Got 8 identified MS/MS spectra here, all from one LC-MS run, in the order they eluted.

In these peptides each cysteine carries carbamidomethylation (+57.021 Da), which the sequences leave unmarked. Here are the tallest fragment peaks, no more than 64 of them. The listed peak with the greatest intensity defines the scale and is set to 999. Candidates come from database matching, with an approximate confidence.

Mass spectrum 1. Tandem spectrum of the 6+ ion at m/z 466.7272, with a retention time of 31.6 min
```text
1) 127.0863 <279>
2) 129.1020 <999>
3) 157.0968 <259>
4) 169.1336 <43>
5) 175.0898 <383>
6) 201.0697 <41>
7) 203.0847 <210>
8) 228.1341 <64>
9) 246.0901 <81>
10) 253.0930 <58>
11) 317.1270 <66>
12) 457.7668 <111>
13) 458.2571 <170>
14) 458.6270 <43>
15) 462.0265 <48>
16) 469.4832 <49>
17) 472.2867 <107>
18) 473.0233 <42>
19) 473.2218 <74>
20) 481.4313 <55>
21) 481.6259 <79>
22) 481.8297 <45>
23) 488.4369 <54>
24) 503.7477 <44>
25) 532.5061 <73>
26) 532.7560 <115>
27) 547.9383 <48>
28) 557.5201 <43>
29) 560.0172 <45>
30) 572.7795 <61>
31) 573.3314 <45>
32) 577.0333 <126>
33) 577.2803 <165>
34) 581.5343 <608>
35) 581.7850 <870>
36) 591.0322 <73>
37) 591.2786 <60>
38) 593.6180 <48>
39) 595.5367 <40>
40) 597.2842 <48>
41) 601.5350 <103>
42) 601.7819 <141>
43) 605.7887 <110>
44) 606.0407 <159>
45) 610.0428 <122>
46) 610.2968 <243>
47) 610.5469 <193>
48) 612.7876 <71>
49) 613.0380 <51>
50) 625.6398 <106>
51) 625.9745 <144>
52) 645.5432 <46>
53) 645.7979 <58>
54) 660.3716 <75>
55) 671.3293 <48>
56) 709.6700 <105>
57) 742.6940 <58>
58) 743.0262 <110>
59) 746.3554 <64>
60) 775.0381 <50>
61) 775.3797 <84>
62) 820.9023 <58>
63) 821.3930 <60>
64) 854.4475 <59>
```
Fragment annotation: 472.2867 (y4) | 573.3314 (y5) | 660.3716 (y6) | 854.4475 (y8) | 820.9023 (y16(2+)) | 625.6398 (y18(3+)) | 671.3293 (y19(3+)) | 709.6700 (y20(3+)) | 742.6940 (y21(3+)) | 775.0381 (y22(3+)) | 157.0968 (b2) | 228.1341 (b3) | 473.2218 (b5) | 129.1020 (a2) | 317.1270 (internal AMN) | 625.9745 (y18(3+) isotope) | 743.0262 (y21(3+) isotope) | 775.3797 (y22(3+) isotope)
Putative IDs:
1. GVAMNPVDHPHGGGNHQHVGHSTTVPR (good)
Monoisotopic mass: 2794.3219 Da
Precursor error: -0.8 ppm
Share of listed intensity explained: 31%
Neutral mass: 2794.320 Da

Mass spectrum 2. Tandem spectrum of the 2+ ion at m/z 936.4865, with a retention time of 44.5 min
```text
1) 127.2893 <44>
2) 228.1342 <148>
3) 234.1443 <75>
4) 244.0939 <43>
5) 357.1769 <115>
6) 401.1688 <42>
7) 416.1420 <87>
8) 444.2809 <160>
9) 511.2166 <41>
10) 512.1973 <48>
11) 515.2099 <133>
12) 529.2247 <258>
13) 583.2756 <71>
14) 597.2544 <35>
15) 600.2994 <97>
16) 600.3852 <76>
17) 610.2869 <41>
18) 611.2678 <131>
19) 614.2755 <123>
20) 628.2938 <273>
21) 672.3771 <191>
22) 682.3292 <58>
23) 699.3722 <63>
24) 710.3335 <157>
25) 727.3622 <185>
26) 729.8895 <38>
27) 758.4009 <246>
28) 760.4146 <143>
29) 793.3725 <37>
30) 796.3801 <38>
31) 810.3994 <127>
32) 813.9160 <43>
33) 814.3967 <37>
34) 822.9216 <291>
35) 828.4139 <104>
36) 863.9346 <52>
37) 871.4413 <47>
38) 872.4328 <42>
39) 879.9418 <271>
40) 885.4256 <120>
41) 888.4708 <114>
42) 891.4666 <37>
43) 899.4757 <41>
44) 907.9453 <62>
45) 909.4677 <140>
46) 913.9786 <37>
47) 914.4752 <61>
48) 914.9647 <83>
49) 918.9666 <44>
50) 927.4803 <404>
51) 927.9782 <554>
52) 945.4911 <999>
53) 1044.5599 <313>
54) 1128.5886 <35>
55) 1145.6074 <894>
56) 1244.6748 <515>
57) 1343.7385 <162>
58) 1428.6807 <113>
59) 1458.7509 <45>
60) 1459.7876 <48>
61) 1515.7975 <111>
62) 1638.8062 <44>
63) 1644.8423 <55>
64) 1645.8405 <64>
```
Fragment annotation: 234.1443 (y2) | 444.2809 (y4) | 600.3852 (y5) | 760.4146 (y6) | 888.4708 (y7) | 945.4911 (y8) | 1044.5599 (y9) | 1145.6074 (y10) | 1244.6748 (y11) | 1343.7385 (y12) | 672.3771 (y12(2+)) | 729.8895 (y13(2+)) | 1515.7975 (y14) | 758.4009 (y14(2+)) | 1644.8423 (y15) | 822.9216 (y15(2+)) | 879.9418 (y16(2+)) | 228.1342 (b2) | 357.1769 (b3) | 529.2247 (b5) | 628.2938 (b6) | 727.3622 (b7) | 828.4139 (b8) | 927.4803 (b9) | 1428.6807 (b13) | 871.4413 (y7-17) | 1128.5886 (y10-17) | 813.9160 (y15-18(2+)) | 511.2166 (b5-18) | 512.1973 (b5-17) | 610.2869 (b6-18) | 611.2678 (b6-17) | 710.3335 (b7-17) | 810.3994 (b8-18) | 909.4677 (b9-18) | 600.2994 (a6) | 927.9782 (prec-17(2+)) | 244.0939 (internal NE) | 401.1688 (internal EGDV) | 416.1420 (internal NEGD) | 1645.8405 (y15 isotope)
Putative IDs:
1. INEGDVVTVGQCRPLSK (firm)
Monoisotopic mass: 1870.9571 Da
Precursor error: +0.7 ppm
Share of listed intensity explained: 85%
Neutral mass: 1870.958 Da

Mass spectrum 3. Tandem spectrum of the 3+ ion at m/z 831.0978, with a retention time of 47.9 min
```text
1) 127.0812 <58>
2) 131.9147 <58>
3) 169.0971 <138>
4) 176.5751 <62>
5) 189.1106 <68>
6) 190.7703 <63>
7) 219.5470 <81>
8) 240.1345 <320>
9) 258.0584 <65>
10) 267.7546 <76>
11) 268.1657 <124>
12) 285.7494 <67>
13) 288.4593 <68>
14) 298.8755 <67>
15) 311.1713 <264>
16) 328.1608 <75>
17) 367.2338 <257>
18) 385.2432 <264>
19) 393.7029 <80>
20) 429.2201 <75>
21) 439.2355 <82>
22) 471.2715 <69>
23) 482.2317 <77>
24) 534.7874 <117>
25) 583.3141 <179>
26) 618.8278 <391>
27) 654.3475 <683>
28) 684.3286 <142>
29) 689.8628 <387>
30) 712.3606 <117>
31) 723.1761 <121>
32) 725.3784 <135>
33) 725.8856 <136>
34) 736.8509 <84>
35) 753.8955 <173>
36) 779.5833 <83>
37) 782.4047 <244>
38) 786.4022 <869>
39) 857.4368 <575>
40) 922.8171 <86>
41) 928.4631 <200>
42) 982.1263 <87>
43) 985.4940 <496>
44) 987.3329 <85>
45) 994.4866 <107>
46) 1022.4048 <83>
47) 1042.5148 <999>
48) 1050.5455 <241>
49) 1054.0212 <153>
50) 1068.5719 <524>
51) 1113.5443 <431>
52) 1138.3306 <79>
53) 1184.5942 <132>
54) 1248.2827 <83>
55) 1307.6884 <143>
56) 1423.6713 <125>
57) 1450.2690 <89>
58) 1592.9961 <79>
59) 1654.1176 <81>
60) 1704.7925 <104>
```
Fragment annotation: 786.4022 (y8) | 393.7029 (y8(2+)) | 857.4368 (y9) | 429.2201 (y9(2+)) | 928.4631 (y10) | 985.4940 (y11) | 1042.5148 (y12) | 1113.5443 (y13) | 1184.5942 (y14) | 712.3606 (y17(2+)) | 1054.0212 (y26(2+)) | 385.2432 (b4) | 1068.5719 (b13) | 1307.6884 (b16) | 268.1657 (b3-18) | 367.2338 (b4-18) | 1050.5455 (b13-18) | 169.0971 (internal AP) | 240.1345 (internal AAP) | 311.1713 (internal AAPA)
Putative IDs:
1. LATVPTGGAASAAPAAAAGGAAPAAEEAAK (good)
Monoisotopic mass: 2490.2714 Da
Precursor error: +0.1 ppm
Share of listed intensity explained: 56%
Neutral mass: 2490.272 Da

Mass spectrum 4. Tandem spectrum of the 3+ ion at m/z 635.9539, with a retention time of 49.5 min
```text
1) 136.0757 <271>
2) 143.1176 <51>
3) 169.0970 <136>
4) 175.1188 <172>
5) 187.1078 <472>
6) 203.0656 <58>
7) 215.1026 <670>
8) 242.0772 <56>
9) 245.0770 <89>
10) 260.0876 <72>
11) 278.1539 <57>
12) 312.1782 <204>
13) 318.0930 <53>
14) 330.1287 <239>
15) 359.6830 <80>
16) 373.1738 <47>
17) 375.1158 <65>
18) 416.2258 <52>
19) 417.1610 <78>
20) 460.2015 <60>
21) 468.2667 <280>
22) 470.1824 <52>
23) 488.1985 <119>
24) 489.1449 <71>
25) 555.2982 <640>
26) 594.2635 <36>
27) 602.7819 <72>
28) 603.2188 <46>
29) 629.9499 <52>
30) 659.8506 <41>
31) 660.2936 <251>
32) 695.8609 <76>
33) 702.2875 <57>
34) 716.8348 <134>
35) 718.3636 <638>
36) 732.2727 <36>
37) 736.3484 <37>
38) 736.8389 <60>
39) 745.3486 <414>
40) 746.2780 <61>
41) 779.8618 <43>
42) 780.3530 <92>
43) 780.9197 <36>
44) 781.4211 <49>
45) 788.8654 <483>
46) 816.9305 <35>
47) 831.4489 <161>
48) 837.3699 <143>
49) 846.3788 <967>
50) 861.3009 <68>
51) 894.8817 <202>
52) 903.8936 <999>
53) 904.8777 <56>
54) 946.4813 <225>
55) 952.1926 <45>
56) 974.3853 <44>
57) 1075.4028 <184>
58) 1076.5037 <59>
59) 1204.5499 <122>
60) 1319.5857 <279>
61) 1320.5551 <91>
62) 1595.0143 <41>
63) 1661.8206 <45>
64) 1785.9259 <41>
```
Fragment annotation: 175.1188 (y1) | 312.1782 (y2) | 468.2667 (y4) | 555.2982 (y5) | 278.1539 (y5(2+)) | 718.3636 (y6) | 359.6830 (y6(2+)) | 831.4489 (y7) | 416.2258 (y7(2+)) | 946.4813 (y8) | 1204.5499 (y10) | 602.7819 (y10(2+)) | 1319.5857 (y11) | 660.2936 (y11(2+)) | 716.8348 (y12(2+)) | 745.3486 (y13(2+)) | 788.8654 (y14(2+)) | 846.3788 (y15(2+)) | 903.8936 (y16(2+)) | 215.1026 (b2) | 330.1287 (b3) | 417.1610 (b4) | 702.2875 (b7) | 1075.4028 (b10) | 594.2635 (y10-17(2+)) | 736.3484 (y13-18(2+)) | 736.8389 (y13-17(2+)) | 779.8618 (y14-18(2+)) | 780.3530 (y14-17(2+)) | 837.3699 (y15-18(2+)) | 894.8817 (y16-18(2+)) | 187.1078 (a2) | 629.9499 (prec-18(3+)) | 203.0656 (internal DS) | 242.0772 (internal DSG-18) | 245.0770 (internal DE) | 260.0876 (internal DSG) | 318.0930 (internal DDS) | 373.1738 (internal DSGL) | 375.1158 (internal DDSG) | 489.1449 (internal DEED) | 136.0757 (immonium Y)
Putative IDs:
1. VDDSGLDEEDLYSGVHR (firm)
Monoisotopic mass: 1904.8388 Da
Precursor error: +0.6 ppm
Share of listed intensity explained: 88%
Neutral mass: 1904.840 Da

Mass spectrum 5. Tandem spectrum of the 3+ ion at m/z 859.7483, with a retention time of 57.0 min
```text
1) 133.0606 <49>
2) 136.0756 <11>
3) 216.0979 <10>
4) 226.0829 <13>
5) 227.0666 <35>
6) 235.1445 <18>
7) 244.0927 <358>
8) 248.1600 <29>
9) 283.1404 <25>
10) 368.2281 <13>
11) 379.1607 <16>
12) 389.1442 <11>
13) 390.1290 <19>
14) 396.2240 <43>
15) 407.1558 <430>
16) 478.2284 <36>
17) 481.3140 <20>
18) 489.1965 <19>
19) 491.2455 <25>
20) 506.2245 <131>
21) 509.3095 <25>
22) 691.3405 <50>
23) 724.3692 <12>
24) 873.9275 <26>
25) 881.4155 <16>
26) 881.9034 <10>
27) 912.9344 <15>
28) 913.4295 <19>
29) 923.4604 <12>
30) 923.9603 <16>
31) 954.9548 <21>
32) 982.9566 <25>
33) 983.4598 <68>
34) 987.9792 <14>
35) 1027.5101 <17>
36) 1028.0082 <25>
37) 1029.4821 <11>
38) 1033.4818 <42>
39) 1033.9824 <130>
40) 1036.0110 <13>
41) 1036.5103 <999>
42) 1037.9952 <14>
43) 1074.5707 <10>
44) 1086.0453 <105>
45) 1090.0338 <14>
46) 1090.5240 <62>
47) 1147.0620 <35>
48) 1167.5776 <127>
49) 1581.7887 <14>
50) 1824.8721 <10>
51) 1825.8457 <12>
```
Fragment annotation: 248.1600 (y2) | 491.2455 (y4) | 873.9275 (y15(2+)) | 923.4604 (y16(2+)) | 987.9792 (y17(2+)) | 1036.5103 (y18(2+)) | 1086.0453 (y19(2+)) | 724.3692 (y19(3+)) | 1167.5776 (y20(2+)) | 244.0927 (b2) | 407.1558 (b3) | 506.2245 (b4) | 1027.5101 (y18-18(2+)) | 226.0829 (b2-18) | 227.0666 (b2-17) | 389.1442 (b3-18) | 390.1290 (b3-17) | 489.1965 (b4-17) | 216.0979 (a2) | 379.1607 (a3) | 478.2284 (a4) | 136.0756 (immonium Y) | 923.9603 (y16(2+) isotope) | 1028.0082 (y18-18(2+) isotope)
Putative IDs:
1. DQYVPEVSELEVDRVNVDQDTK (good)
Monoisotopic mass: 2576.2242 Da
Precursor error: -0.4 ppm
Share of listed intensity explained: 76%
Neutral mass: 2576.223 Da

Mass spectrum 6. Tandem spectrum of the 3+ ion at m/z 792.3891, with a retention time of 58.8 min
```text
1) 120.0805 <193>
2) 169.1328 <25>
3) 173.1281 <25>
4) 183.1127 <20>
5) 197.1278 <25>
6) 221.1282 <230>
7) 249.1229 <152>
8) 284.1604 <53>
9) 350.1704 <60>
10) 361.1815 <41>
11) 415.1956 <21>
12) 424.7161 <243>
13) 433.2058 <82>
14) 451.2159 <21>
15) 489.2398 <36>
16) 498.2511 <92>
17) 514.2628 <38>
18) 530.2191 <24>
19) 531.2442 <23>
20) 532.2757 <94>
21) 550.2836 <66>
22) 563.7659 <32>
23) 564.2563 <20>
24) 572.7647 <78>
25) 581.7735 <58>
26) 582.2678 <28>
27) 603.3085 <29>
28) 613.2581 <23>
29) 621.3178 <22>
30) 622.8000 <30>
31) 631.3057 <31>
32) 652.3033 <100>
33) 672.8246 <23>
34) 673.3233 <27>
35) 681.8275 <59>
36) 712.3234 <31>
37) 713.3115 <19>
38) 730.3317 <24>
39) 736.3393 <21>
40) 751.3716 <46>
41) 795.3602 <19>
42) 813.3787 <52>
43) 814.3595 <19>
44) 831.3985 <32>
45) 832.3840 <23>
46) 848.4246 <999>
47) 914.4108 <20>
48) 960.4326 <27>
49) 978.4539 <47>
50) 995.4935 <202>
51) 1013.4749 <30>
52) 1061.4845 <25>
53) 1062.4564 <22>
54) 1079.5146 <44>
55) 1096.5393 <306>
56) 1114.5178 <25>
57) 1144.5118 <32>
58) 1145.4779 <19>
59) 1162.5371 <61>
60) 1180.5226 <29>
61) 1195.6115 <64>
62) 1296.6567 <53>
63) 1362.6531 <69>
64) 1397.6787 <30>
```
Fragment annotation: 361.1815 (y3) | 489.2398 (y4) | 652.3033 (y5) | 751.3716 (y6) | 848.4246 (y7) | 424.7161 (y7(2+)) | 995.4935 (y8) | 498.2511 (y8(2+)) | 1096.5393 (y9) | 1195.6115 (y10) | 1296.6567 (y11) | 249.1229 (b2) | 350.1704 (b3) | 451.2159 (b4) | 550.2836 (b5) | 621.3178 (b6) | 978.4539 (b9) | 831.3985 (y7-17) | 433.2058 (b4-18) | 532.2757 (b5-18) | 603.3085 (b6-18) | 832.3840 (b8-18) | 960.4326 (b9-18) | 1061.4845 (b10-18) | 1162.5371 (b11-18) | 1362.6531 (b13-18) | 221.1282 (a2) | 169.1328 (internal PV-28) | 197.1278 (internal PV) | 120.0805 (immonium F)
Putative IDs:
1. TFTTVADNQTTVTFPVYQGER (firm)
Monoisotopic mass: 2374.1441 Da
Precursor error: +0.6 ppm
Share of listed intensity explained: 77%
Neutral mass: 2374.145 Da

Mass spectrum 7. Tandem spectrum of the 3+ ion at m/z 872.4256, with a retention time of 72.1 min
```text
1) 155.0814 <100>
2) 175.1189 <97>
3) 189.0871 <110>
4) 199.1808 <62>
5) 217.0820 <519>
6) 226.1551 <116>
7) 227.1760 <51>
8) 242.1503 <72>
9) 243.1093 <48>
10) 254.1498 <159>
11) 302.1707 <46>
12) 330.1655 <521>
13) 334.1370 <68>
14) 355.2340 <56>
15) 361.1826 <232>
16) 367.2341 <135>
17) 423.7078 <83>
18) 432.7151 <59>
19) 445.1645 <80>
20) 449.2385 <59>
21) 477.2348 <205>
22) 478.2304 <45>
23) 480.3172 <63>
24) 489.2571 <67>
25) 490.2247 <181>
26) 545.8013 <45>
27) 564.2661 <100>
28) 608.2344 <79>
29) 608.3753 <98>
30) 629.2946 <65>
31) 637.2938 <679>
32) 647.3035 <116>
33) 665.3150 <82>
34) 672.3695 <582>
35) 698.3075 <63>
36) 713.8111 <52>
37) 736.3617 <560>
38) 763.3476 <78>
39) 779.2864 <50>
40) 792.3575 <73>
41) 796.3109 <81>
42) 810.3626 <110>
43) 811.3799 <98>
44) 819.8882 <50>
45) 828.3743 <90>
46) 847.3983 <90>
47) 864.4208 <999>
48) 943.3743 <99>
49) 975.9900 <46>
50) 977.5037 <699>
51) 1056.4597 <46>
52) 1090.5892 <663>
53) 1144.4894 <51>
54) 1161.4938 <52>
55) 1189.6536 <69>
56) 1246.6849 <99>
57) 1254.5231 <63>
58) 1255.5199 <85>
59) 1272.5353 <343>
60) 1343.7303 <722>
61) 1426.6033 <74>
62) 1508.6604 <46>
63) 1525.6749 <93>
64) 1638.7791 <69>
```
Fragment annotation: 175.1189 (y1) | 361.1826 (y3) | 490.2247 (y4) | 637.2938 (y5) | 736.3617 (y6) | 864.4208 (y7) | 432.7151 (y7(2+)) | 977.5037 (y8) | 489.2571 (y8(2+)) | 1090.5892 (y9) | 545.8013 (y9(2+)) | 1189.6536 (y10) | 1246.6849 (y11) | 1343.7303 (y12) | 672.3695 (y12(2+)) | 975.9900 (y17(2+)) | 217.0820 (b2) | 330.1655 (b3) | 477.2348 (b4) | 564.2661 (b5) | 665.3150 (b6) | 828.3743 (b7) | 1144.4894 (b10) | 1272.5353 (b11) | 1426.6033 (b13) | 1525.6749 (b14) | 1638.7791 (b15) | 847.3983 (y7-17) | 423.7078 (y7-18(2+)) | 647.3035 (b6-18) | 810.3626 (b7-18) | 1254.5231 (b11-18) | 1255.5199 (b11-17) | 1508.6604 (b14-17) | 189.0871 (a2) | 302.1707 (a3) | 449.2385 (a4) | 155.0814 (internal PG) | 199.1808 (internal LI-28) | 227.1760 (internal LI) | 242.1503 (internal IQ) | 243.1093 (internal NQ) | 254.1498 (internal PGV) | 334.1370 (internal FEG) | 355.2340 (internal LIQ) | 367.2341 (internal PGVL) | 445.1645 (internal SDNQ) | 480.3172 (internal PGVLI) | 608.3753 (internal PGVLIQ)
Putative IDs:
1. SEIFSTYSDNQPGVLIQVFEGER (firm)
Monoisotopic mass: 2614.2551 Da
Precursor error: -0.1 ppm
Share of listed intensity explained: 90%
Neutral mass: 2614.255 Da

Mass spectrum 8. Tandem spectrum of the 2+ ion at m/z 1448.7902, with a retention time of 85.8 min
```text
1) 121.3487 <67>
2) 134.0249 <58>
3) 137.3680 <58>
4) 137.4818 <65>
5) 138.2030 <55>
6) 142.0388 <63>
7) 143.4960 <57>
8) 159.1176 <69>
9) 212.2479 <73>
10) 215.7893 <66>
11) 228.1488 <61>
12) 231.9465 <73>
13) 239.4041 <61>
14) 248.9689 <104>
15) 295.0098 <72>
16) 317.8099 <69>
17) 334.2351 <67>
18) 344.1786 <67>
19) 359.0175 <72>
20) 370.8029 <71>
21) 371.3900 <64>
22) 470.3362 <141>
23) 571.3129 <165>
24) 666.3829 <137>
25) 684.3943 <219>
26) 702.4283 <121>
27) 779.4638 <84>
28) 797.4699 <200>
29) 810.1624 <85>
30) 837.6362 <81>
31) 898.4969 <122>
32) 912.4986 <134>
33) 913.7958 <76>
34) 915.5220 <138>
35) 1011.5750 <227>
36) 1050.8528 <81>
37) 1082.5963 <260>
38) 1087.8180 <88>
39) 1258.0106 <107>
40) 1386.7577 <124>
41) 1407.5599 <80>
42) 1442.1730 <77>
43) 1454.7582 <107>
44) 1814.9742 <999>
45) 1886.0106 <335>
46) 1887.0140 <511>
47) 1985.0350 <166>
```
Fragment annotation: 470.3362 (y4) | 702.4283 (y6) | 915.5220 (y9) | 1386.7577 (y14) | 1814.9742 (y18) | 1886.0106 (y19) | 571.3129 (b5) | 684.3943 (b6) | 797.4699 (b7) | 912.4986 (b8) | 1011.5750 (b9) | 1082.5963 (b10) | 898.4969 (y9-17) | 666.3829 (b6-18) | 779.4638 (b7-18) | 344.1786 (internal IET) | 1887.0140 (y19 isotope)
Putative IDs:
1. TQDLLLLDVAPLSMGIETAGGVMTPLIK (good)
Monoisotopic mass: 2895.5701 Da
Precursor error: -1.5 ppm
Share of listed intensity explained: 63%
Neutral mass: 2895.566 Da

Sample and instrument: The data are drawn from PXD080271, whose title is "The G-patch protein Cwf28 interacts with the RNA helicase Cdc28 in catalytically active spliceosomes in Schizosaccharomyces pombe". Sample source (organism): Schizosaccharomyces pombe. The study asks which proteins associate with the essential fission yeast G-patch protein Cwf28, to place it within the spliceosome. Native Cwf28-containing complexes were isolated by tandem affinity purification from a TAP-tagged strain and identified by LC-MS/MS. Two biological replicates were each measured in technical duplicate, with no control pulldown. Recorded for this sample: strain: h- cwf28-TAP::KanMX4; genotype: Cwf28 C-terminally TAP-tagged; material: tandem affinity purification eluate from cells; treatment: bait: Cwf28-TAP; medium: YE + 5S, 32 °C; extract: tandem affinity purification, tryptic digest. Proteins were cut into peptides with trypsin. Acquired on LTQ Orbitrap Elite with HCD.